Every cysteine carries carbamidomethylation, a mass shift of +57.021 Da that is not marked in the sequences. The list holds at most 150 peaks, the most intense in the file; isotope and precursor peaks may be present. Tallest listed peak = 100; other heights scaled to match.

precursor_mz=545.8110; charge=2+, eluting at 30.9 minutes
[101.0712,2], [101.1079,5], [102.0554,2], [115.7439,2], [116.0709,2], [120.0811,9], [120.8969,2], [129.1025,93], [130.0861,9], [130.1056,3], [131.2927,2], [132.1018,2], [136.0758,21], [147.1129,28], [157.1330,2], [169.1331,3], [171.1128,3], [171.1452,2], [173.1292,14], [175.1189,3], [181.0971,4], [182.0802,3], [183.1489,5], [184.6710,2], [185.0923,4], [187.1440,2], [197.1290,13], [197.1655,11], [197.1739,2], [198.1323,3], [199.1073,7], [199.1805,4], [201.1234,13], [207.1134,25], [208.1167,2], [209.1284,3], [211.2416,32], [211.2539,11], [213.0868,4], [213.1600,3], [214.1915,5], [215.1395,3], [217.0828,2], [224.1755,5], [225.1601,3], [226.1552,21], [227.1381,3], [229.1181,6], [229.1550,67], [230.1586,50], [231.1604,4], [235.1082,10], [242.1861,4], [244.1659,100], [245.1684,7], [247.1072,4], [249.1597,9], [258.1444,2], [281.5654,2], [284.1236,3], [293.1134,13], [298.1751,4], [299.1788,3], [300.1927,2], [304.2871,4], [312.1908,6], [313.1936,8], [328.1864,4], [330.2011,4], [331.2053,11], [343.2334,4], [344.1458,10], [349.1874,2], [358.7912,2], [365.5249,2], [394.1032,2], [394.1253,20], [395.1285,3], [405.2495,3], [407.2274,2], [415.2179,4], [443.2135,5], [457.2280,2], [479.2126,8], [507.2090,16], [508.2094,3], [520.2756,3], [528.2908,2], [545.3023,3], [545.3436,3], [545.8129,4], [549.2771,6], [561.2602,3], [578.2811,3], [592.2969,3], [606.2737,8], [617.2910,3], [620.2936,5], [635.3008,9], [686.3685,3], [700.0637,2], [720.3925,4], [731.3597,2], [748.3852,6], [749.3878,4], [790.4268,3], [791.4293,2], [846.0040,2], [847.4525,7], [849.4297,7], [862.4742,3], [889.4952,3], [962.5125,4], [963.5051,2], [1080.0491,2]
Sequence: KLYDDLVPK (confidence 99%)
Mods: none | Monoisotopic mass: 1089.6070 Da | Error: +0.4 ppm | Intensity explained: 46% | Bonds covered: 8 of 8 | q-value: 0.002 | Measured neutral mass: 1089.607 Da | Peptide ends: one end was not made by the enzyme | Order not shown by the fragments: none
Interpreted peaks:
m/z 101.1079: a1+
m/z 129.1025: y1-H2O+
m/z 130.0861: y1-NH3+
m/z 130.1056: y1-H2O+ M+1
m/z 136.0758: imm Y
m/z 147.1129: y1+
m/z 214.1915: a2+
m/z 224.1755: b2-H2O+
m/z 225.1601: b2-NH3+
m/z 226.1552: y2-H2O+
m/z 227.1381: y2-NH3+
m/z 242.1861: b2+
m/z 244.1659: y2+
m/z 245.1684: y2+ M+1
m/z 328.1864: int(DLV)
m/z 343.2334: y3+
m/z 344.1458: int(DDL)
m/z 394.1253: int(YDD)
m/z 395.1285: int(YDD) M+1
m/z 405.2495: b3+
m/z 443.2135: int(DDLV)
m/z 507.2090: int(LYDD)
m/z 508.2094: int(LYDD) M+1
m/z 520.2756: b4+
m/z 545.8129: prec++
m/z 617.2910: b5-H2O+
m/z 635.3008: b5+
m/z 686.3685: y6+
m/z 720.3925: a6+
m/z 731.3597: b6-NH3+
m/z 748.3852: b6+
m/z 749.3878: b6+ M+1
m/z 847.4525: b7+
m/z 849.4297: y7+
m/z 962.5125: y8+

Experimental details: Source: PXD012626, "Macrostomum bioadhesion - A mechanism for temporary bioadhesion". The sample comes from Macrostomum lignano. The protein sample was treated with trypsin for digestion. Note that the data were acquired on Q Exactive with HCD fragmentation.